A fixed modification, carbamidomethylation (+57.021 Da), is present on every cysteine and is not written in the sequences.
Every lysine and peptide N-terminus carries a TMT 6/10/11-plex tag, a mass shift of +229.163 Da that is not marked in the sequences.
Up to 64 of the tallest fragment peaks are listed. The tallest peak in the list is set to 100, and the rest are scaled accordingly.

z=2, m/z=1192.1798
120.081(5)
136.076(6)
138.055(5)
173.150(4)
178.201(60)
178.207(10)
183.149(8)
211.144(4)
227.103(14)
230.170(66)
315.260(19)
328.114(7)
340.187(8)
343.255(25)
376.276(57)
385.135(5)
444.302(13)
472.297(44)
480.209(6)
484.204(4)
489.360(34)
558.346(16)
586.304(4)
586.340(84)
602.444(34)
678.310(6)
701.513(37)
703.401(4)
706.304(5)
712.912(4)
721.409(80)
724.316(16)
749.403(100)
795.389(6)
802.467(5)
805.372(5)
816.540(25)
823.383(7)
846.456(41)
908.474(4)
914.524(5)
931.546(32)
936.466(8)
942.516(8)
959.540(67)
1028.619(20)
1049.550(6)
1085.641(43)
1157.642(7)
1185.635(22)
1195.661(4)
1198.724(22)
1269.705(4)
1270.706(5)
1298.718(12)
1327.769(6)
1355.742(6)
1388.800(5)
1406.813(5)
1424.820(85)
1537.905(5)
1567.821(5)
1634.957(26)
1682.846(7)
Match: LENYPIPELGPN[+0.9840]DVLLK [high]
Modified residues: deamidation on N12 | Explained intensity: 85% | Backbone bonds with an ion: 15 of 16 | Species: Mus musculus | Neutral mass: 2382.345 Da | Residues the ladder does not order: P11-N12
Labelled peaks: 136.076 (imm Y) | 183.149 (internal-PI-CO) | 211.144 (internal-PI) | 227.103 (internal-PE) | 230.170 (intact tag) | 315.260 (a1) | 328.114 (internal-PN[+0.9840]D) | 340.187 (internal-IPE) | 343.255 (b1) | 376.276 (y1) | 385.135 (internal-GPN[+0.9840]D) | 444.302 (a2) | 472.297 (b2) | 489.360 (y2) | 558.346 (a3) | 586.340 (b3) | 602.444 (y3) | 701.513 (y4) | 712.912 (y11 2+) | 721.409 (a4) | 749.403 (b4) | 816.540 (y5) | 846.456 (b5) | 931.546 (a6) | 942.516 (b6-NH3) | 959.540 (b6) | 1028.619 (y7) | 1085.641 (y8) | 1157.642 (a8) | 1185.635 (b8) | 1198.724 (y9) | 1298.718 (b9) | 1327.769 (y10) | 1355.742 (b10) | 1406.813 (y11-H2O) | 1424.820 (y11) | 1537.905 (y12) | 1567.821 (b12) | 1634.957 (y13) | 1682.846 (b13)

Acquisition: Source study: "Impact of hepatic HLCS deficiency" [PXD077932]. This sample is of Mus musculus origin. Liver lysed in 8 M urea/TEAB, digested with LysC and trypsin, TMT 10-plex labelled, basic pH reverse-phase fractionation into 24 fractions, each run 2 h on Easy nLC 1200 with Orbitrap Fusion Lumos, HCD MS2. The sample: run type: fraction series; material: liver; genotype: Hlcs floxed; time: 24 h fasted; tmt mix: eGFP-injected control and iCre-injected Hlcs liver knockout; fraction: 4. The proteins were cleaved with trypsin. Recorded with HCD fragmentation (instrument: Orbitrap Fusion Lumos).